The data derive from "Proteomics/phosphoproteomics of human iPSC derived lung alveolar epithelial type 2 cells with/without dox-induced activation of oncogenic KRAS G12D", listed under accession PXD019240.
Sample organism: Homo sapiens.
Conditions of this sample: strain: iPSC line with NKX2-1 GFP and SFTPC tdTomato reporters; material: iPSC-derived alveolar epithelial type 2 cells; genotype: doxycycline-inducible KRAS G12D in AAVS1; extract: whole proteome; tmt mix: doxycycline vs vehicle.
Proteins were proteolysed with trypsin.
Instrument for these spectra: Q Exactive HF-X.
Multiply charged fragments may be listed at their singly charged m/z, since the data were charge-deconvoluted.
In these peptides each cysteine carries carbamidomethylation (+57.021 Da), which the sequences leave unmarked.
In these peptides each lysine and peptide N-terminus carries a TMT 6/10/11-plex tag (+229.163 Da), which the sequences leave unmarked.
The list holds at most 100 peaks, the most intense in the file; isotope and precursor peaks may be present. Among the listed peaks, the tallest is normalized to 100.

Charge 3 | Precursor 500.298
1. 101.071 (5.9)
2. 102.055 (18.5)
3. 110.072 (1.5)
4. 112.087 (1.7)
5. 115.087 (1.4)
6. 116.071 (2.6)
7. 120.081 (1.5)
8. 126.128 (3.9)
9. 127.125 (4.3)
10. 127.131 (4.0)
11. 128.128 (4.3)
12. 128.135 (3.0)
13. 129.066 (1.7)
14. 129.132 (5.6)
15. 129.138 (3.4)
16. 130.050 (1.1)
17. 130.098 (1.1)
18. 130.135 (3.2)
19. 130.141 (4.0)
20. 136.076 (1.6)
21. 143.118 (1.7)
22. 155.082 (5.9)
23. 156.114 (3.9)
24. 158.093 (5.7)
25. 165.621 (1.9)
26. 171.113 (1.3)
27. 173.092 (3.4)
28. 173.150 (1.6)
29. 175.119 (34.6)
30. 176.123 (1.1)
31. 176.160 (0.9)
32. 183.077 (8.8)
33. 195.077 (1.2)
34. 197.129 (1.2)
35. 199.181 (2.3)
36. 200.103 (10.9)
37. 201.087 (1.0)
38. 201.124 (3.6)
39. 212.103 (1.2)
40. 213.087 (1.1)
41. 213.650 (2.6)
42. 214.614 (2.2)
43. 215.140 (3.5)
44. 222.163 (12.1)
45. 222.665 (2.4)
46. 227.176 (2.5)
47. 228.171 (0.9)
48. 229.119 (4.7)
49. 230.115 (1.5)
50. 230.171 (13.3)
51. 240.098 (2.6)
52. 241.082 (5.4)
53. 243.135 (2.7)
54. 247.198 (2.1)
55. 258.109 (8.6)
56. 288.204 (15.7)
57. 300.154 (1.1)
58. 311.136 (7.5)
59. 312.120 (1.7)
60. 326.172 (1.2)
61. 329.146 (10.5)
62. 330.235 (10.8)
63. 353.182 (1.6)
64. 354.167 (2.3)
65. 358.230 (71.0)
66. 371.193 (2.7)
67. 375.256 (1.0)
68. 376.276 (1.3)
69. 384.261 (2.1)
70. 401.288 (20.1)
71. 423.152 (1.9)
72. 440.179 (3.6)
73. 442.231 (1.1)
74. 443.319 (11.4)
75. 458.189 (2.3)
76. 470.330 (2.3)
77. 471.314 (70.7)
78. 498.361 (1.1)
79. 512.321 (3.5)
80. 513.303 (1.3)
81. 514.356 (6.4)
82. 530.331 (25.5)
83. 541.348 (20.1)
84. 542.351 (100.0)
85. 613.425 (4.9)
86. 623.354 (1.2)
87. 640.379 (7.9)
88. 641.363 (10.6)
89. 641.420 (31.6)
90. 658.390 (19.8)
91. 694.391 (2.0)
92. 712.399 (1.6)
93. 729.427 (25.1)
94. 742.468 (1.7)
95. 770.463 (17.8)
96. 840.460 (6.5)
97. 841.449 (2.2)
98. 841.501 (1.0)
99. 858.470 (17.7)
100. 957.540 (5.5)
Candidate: QIAVEAQEILR
ID confidence: 0.99
Calculated monoisotopic mass: 1497.8718 Da; Cleavages seen: 10 of 10; Protein: Flotillin-2 (FLOT2, Q14254); Residues: 267-277; Taxon: Homo sapiens; Residues whose order the peaks leave open: none
Labelled peaks:
| m/z | ion |
|---|---|
| 101.071 | immonium Q |
| 102.055 | immonium E |
| 112.087 | immonium R-NH3 |
| 126.128 | reporter |
| 127.125 | reporter |
| 127.131 | reporter |
| 128.128 | reporter |
| 128.135 | reporter |
| 129.132 | reporter |
| 129.138 | reporter |
| 130.135 | reporter |
| 130.141 | reporter |
| 143.118 | int. AV-CO |
| 158.093 | y1-NH3 |
| 171.113 | int. AV |
| 173.092 | int. EA-CO |
| 175.119 | y1 |
| 176.123 | y1 iso1 |
| 183.077 | int. EA-H2O |
| 199.181 | int. IL-CO |
| 200.103 | int. AQ |
| 201.087 | int. EA |
| 201.124 | int. VE-CO |
| 215.140 | int. EI-CO |
| 227.176 | int. IL |
| 229.119 | int. VE |
| 230.115 | int. QE-CO |
| 230.171 | whole tag |
| 240.098 | int. QE-H2O |
| 243.135 | int. EI |
| 258.109 | int. QE |
| 288.204 | y2 |
| 300.154 | int. AVE |
| 311.136 | int. EAQ-H2O |
| 329.146 | int. EAQ |
| 330.235 | a1 |
| 353.182 | int. QEI-H2O |
| 358.230 | b1 |
| 371.193 | int. QEI |
| 384.261 | y3-NH3 |
| 401.288 | y3 |
| 442.231 | int. AQEI |
| 443.319 | a2 |
| 458.189 | int. EAQE |
| 471.314 | b2 |
| 512.321 | y4-H2O |
| 513.303 | y4-NH3 |
| 514.356 | a3 |
| 530.331 | y4 |
| 542.351 | b3 |
| 613.425 | a4 |
| 640.379 | y5-H2O |
| 641.363 | y5-NH3 |
| 641.420 | b4 |
| 658.390 | y5 |
| 712.399 | y6-NH3 |
| 729.427 | y6 |
| 742.468 | a5 |
| 770.463 | b5 |
| 840.460 | y7-H2O |
| 841.449 | y7-NH3 |
| 841.501 | b6 |
| 858.470 | y7 |
| 957.540 | y8 |